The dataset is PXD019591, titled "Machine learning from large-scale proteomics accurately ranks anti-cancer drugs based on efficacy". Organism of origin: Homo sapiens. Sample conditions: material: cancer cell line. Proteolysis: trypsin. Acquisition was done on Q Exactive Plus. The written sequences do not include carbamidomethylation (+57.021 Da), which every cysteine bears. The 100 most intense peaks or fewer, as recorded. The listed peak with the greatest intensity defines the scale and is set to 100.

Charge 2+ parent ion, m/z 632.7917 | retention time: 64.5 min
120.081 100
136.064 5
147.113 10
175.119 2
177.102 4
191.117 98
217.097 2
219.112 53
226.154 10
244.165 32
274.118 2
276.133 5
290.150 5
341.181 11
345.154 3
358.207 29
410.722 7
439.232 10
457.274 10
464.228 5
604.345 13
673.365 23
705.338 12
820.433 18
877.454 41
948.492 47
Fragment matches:
imm F: 120.081
a2: 191.117
b2: 219.112
y9-H3PO4: 948.492
y8-H3PO4: 877.454
y2: 244.165
y3: 358.207
y6-H3PO4: 673.365
y7-H3PO4: 820.433
y5: 604.345
y3-NH3: 341.181
y1: 147.113
y8-H3PO4^2+: 439.232
y4: 457.274
y2-H2O: 226.154
y7-H3PO4^2+: 410.722
int FAG: 276.133
b3: 290.150
Match: AFAGFS(ph)FVNPK
Confidence: very high, 99%
Modifications: phosphorylation on S6 | Formula: C58H82N13O17P | Intensity explained: 94% | From protein: Protein kinase C delta type (PRKCD, Q05655) | Residues: 659-669 | Species: Homo sapiens | Neutral mass: 1263.569 Da | Order not shown by the fragments: A1-F2, G4-S6